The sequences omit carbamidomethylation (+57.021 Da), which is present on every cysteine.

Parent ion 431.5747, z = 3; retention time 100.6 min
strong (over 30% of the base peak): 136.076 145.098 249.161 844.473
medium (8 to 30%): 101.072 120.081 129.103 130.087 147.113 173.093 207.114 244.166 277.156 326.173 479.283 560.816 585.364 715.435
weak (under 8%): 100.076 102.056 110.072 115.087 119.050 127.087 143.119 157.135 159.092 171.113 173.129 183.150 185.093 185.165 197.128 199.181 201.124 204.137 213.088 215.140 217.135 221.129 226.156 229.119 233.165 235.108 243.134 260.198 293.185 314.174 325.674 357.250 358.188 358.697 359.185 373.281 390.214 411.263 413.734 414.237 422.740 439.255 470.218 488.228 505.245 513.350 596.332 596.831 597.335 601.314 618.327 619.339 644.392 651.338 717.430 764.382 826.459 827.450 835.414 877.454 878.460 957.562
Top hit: TAYLEAMRLPK
How sure: 99%
Modified residues: none
Elemental formula: C58H97N15O16S
Mass error: +5.0 ppm
Backbone bonds with an ion: 10 of 10
Protein's organism: Homo sapiens
Stretches of unproven order: none
Annotation:
  147.113 y1
  244.166 y2
  357.250 y3
  513.350 y4
  644.392 y5
  715.435 y6
  844.473 y7
  422.740 y7++
  957.562 y8
  479.283 y8++
  560.816 y9++
  596.332 y10++
  173.093 b2
  129.103 y1-H2O
  130.087 y1-NH3
  226.156 y2-H2O
  826.459 y7-H2O
  827.450 y7-NH3
  413.734 y7-H2O++
  145.098 a2
  207.114 internal AY-CO
  215.140 internal LE-CO
  235.108 internal AY
  243.134 internal LE
  249.161 internal YL-CO
  277.156 internal YL
  314.174 internal LEA
  359.185 internal AMR
  488.228 internal EAMR
  102.056 imm. E
  136.076 imm. Y
  414.237 y7-H2O++ iso1

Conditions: Taxon: Homo sapiens. Experimental condition: method: Q Exactive, LC-MS/MS. For these spectra the fragmentation method was HCD.